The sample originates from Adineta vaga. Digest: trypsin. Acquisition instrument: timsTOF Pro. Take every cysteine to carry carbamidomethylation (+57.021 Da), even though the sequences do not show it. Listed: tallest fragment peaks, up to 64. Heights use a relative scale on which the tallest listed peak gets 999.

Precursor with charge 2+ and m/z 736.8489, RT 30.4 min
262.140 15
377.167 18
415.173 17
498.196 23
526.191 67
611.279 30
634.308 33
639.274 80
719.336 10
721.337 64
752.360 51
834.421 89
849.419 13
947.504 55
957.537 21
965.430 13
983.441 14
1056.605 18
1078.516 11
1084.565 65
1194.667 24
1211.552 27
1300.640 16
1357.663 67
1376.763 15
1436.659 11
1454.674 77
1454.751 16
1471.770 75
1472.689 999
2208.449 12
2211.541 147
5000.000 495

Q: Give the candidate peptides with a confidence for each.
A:
1. DGSEHIISGSIDDK (confidence 0.99)

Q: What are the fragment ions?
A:
1472.689,p+
834.421,y8+
639.274,b6+
526.191,b5+
1357.663,y13+
1084.565,y10+
721.337,y7+
947.504,y9+
752.360,b7+
634.308,y6+
611.279,a6+
1211.552,b12+
498.196,a5+
377.167,y3+
1300.640,y12+
262.140,y2+
983.441,b10+
965.430,b10-H2O+
1078.516,b11-H2O+

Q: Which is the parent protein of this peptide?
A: EML-like second beta-propeller domain-containing protein (EDS130_LOCUS2306, A0A813PDY5, Adineta ricciae), residues 31 to 44 (other genes whose proteins hold it: 4).